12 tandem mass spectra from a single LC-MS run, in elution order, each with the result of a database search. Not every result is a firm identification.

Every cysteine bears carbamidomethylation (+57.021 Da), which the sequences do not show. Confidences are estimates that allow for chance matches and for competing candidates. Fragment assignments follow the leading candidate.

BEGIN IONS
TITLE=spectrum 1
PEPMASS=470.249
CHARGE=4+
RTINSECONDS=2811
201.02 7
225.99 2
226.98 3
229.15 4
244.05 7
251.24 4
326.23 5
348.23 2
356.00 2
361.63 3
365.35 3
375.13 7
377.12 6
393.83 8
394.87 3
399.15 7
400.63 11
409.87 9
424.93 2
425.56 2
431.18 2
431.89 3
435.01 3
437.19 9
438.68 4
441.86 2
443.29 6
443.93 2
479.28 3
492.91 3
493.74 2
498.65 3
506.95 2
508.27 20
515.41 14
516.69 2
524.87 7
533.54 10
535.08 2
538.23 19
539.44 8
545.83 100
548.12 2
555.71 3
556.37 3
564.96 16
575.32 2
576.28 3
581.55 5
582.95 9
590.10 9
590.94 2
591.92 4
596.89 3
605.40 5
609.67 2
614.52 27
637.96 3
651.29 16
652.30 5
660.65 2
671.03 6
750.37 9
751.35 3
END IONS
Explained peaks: 375.13 -> y3 +ERA, 538.23 -> y4 +Y, 651.29 -> y5 +I, 750.37 -> y6 +V, 508.27 -> y13(3+), 545.83 -> y14(3+) +L, 244.05 -> b2 +DQ, 515.41 -> b9(2+), 564.96 -> b10(2+) +V, 614.52 -> b11(2+) +V, 409.87 -> b11(3+), 226.98 -> b2-NH3, 652.30 -> y5 13C, 751.35 -> y6 13C
Rank 1: DQLNRAGHHVVIYERA, probability 99%

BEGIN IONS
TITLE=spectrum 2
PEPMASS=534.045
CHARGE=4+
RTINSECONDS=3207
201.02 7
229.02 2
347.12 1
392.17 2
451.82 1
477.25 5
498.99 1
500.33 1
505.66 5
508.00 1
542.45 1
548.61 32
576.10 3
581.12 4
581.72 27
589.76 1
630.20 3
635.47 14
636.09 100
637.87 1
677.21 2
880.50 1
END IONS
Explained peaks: 548.61 -> y14(3+), 581.72 -> y15(3+) +V, 636.09 -> y16(3+) +Y, 229.02 -> b2 +DL, 392.17 -> b3 +Y
Rank 1: DLYVPRKCSATNRIIQAK, probability 60%; else none of these, probability 40%

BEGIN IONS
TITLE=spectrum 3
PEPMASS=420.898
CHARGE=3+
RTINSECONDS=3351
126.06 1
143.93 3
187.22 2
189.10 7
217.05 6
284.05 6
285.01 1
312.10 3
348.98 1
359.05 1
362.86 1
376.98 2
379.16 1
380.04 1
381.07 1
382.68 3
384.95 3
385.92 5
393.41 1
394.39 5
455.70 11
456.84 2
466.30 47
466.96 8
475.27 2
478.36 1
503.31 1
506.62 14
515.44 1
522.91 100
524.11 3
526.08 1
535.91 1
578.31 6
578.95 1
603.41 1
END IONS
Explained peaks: 475.27 -> y4, 466.30 -> y8(2+), 522.91 -> y9(2+) +I, 382.68 -> y10(3+) +T, 217.05 -> b2 +DT, 312.10 -> b3-H2O, 189.10 -> a2
Rank 1: DTIDNVKSKIQ, probability 90%

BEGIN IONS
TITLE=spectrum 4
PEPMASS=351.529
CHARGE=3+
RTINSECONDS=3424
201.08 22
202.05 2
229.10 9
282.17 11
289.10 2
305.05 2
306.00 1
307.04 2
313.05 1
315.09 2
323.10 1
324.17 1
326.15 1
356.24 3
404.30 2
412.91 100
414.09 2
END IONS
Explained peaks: 412.91 -> y7(2+), 229.10 -> b2 +DI, 201.08 -> a2
Rank 1: DILAEHLKN, probability 90%

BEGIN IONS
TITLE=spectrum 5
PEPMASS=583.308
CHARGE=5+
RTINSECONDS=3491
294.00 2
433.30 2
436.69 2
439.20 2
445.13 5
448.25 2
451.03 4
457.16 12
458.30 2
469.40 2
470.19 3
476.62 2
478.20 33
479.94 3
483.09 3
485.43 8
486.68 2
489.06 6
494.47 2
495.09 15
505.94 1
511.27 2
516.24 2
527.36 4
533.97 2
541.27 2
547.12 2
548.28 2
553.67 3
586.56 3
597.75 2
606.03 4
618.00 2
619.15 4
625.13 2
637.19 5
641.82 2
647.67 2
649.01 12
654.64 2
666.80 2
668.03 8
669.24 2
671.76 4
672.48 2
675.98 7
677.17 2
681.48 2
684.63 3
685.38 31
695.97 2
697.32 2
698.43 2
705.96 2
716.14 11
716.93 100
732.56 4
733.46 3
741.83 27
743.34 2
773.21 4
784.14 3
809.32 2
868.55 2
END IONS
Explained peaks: 716.14 -> y12(2+), 649.01 -> b13(2+), 457.16 -> b14(3+) +A, 741.83 -> b15(2+) +L, 495.09 -> b15(3+)
Rank 1: GRMHSKGKGIASSALPYVRSPPAWCKA, probability 90%

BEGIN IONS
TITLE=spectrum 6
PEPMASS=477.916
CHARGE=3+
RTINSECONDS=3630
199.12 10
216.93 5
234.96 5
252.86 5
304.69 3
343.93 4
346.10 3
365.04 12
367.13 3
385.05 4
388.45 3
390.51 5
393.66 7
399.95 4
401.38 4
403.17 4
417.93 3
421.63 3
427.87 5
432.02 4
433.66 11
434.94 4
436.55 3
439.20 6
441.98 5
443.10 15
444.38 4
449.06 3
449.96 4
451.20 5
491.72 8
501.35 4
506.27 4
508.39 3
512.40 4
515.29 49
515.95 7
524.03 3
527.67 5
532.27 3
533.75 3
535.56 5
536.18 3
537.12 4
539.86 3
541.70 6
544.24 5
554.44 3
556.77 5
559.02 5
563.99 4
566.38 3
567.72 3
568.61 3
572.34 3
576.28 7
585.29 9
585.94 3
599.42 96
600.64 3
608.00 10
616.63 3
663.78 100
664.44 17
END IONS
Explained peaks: 403.17 -> y4, 585.29 -> y10(2+), 515.29 -> b8(2+), 599.42 -> b10(2+) +PA, 663.78 -> b11(2+) +E, 443.10 -> b11(3+) or b7-NH3(2+)
Rank 1: DFNIRRVQPAES, probability 99%

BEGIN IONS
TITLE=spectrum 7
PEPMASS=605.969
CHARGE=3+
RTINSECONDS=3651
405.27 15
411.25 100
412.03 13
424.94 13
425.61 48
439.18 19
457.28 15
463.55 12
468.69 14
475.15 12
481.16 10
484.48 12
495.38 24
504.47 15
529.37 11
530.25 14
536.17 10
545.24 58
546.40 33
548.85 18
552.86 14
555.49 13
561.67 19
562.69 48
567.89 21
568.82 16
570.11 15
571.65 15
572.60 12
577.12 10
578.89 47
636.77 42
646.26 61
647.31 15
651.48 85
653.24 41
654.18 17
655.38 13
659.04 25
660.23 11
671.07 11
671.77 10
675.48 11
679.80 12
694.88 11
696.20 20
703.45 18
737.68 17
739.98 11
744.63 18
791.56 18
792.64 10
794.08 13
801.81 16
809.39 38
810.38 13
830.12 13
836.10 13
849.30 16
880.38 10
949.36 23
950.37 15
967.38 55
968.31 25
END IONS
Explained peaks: 545.24 -> y5, 646.26 -> y6 +T, 809.39 -> y7 +Y, 880.38 -> y8 +A, 967.38 -> y9 +S, 484.48 -> y9(2+), 653.24 -> b5, 849.30 -> b7 +PV, 468.69 -> b8(2+) +S, 504.47 -> b9(2+) +A, 636.77 -> b11(2+) +YT, 647.31 -> y6 13C, 654.18 -> b5 13C, 810.38 -> y7 13C, 968.31 -> y9 13C
Rank 1: DVKYM[Oxidation]PVSAYTGQNVK, probability 99%

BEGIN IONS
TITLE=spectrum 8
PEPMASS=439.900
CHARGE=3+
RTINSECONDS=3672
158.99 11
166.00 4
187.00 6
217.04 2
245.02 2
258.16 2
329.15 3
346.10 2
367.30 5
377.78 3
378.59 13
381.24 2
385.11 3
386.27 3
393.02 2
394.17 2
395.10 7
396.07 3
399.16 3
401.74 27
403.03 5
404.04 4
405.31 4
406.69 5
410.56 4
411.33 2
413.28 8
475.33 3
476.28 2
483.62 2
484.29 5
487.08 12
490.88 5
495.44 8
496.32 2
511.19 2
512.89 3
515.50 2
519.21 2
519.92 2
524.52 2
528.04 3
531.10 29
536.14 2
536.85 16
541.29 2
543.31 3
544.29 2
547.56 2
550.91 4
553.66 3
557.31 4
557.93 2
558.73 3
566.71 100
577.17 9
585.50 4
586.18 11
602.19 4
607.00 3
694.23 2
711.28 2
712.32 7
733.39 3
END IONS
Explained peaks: 166.00 -> y1 +F, 586.18 -> y4 +EKY, 733.39 -> y5 +F, 531.10 -> y8(2+) +AKK, 566.71 -> y9(2+) +A, 401.74 -> y10(3+) +A, 187.00 -> b2 +DA, 258.16 -> b3 +A, 577.17 -> b10(2+), 158.99 -> a2, 495.44 -> y7(2+) or b9(2+)
Rank 1: DAAAKKFEKYF, probability 99%

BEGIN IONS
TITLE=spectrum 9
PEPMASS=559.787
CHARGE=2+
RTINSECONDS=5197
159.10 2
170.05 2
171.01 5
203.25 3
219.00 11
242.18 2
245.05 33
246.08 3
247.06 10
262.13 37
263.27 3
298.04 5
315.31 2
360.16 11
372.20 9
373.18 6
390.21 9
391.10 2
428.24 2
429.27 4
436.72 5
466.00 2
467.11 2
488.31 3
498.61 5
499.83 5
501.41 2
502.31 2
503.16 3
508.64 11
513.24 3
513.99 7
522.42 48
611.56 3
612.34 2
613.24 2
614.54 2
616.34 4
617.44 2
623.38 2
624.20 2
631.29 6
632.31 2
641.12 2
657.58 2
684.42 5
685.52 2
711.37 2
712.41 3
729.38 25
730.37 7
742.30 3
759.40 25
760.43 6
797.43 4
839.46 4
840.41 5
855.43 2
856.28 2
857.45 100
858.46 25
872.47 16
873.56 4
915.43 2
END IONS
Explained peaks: 262.13 -> y2 +WG, 390.21 -> y3 +Q, 503.16 -> y4 +L, 631.29 -> y5 +Q, 759.40 -> y6 +K, 872.47 -> y7 +I, 436.72 -> y7(2+), 247.06 -> b2 +DM, 360.16 -> b3 +I, 488.31 -> b4 +K, 616.34 -> b5 +Q, 729.38 -> b6 +L, 857.45 -> b7 +Q, 522.42 -> b8(2+) +W, 372.20 -> y3-H2O, 742.30 -> y6-NH3, 711.37 -> b6-H2O, 712.41 -> b6-NH3, 839.46 -> b7-H2O, 840.41 -> b7-NH3, 219.00 -> a2, 245.05 -> y2-NH3 or b4(2+), 159.10 -> W immonium, 391.10 -> y3 13C, 617.44 -> b5 13C, 632.31 -> y5 13C, 730.37 -> b6 13C, 760.43 -> y6 13C, 858.46 -> b7 13C, 873.56 -> y7 13C
Rank 1: DMIKQLQWG, probability 99%

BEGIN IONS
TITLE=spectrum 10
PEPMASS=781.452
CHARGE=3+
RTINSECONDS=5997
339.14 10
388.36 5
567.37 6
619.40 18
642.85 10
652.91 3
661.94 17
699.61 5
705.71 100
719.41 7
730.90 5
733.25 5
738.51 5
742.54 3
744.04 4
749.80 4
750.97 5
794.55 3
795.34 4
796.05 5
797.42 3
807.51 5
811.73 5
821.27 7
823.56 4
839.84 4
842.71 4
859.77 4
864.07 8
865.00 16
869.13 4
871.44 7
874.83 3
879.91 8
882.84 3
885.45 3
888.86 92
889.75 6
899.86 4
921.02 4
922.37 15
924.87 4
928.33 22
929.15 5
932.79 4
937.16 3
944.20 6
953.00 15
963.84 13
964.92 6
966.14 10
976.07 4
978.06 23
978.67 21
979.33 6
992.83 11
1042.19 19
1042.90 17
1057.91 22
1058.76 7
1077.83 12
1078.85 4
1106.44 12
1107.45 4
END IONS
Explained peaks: 388.36 -> y4, 888.86 -> y17(2+), 953.00 -> y18(2+) +Q, 1057.91 -> y20(2+) +PL, 705.71 -> y20(3+), 567.37 -> b5, 865.00 -> b16(2+), 978.06 -> b18(2+) +LI, 1042.19 -> b19(2+) +Q, 1077.83 -> b20(2+) +A, 1106.44 -> b21(2+) +G
Rank 1: DIPLQPPVKPGESRTLLIQAGL, probability 90%

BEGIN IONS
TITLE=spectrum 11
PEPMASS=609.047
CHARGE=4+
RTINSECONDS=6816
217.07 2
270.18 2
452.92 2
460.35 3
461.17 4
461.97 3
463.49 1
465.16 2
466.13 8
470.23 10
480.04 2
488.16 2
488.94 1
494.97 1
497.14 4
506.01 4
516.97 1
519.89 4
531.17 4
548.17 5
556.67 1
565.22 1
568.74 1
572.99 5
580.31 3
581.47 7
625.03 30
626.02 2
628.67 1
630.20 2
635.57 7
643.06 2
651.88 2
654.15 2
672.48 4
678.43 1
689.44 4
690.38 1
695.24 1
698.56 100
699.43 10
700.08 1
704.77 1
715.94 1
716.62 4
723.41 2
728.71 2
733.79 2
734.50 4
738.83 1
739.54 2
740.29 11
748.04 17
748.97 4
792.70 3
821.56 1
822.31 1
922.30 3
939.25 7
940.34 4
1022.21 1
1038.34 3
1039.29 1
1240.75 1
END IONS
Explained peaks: 581.47 -> y9(2+), 625.03 -> y10(2+) +S, 698.56 -> y11(2+) +F, 466.13 -> y11(3+), 748.04 -> y12(2+) +V, 548.17 -> y13(3+) +M[Oxidation], 531.17 -> b5, 939.25 -> b8 +FNM[Oxidation], 470.23 -> b8(2+), 1038.34 -> b9 +V, 689.44 -> y11-H2O(2+), 922.30 -> b8-NH3, 940.34 -> b8 13C, 1039.29 -> b9 13C
Rank 1: DTANEFNM[Oxidation]VFSEIPLRLFHH, probability 99%

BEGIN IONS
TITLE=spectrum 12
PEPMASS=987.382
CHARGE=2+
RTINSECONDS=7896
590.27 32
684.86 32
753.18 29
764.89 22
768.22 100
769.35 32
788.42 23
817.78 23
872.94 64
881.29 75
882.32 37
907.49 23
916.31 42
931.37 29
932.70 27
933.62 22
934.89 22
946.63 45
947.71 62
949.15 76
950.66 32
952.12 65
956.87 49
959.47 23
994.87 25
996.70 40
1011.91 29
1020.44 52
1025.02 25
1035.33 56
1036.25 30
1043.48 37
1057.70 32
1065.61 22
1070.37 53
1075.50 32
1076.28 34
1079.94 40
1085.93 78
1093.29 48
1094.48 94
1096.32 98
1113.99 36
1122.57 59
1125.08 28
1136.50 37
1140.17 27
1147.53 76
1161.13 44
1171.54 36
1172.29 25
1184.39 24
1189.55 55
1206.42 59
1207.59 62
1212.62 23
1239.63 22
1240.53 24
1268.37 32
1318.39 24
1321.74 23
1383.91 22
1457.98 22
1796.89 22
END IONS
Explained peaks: 768.22 -> y5, 881.29 -> y6 +I, 1239.63 -> y9 +NMI, 1093.29 -> b9, 1206.42 -> b10 +I, 769.35 -> y5 13C, 882.32 -> y6 13C
Rank 1: DFPEDMNMIINCEWC, probability 90%

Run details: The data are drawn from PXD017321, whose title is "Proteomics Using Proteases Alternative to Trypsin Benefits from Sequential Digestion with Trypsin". organism=Schizosaccharomyces pombe OY26. Experimental condition: strain: oy26; material: whole cell lysate; extract: in-gel digest with AspN. The proteins underwent Asp-N digestion. Recorded with CID fragmentation (instrument: LTQ Orbitrap Elite). The fragment scans are low resolution (about ±0.5 m/z).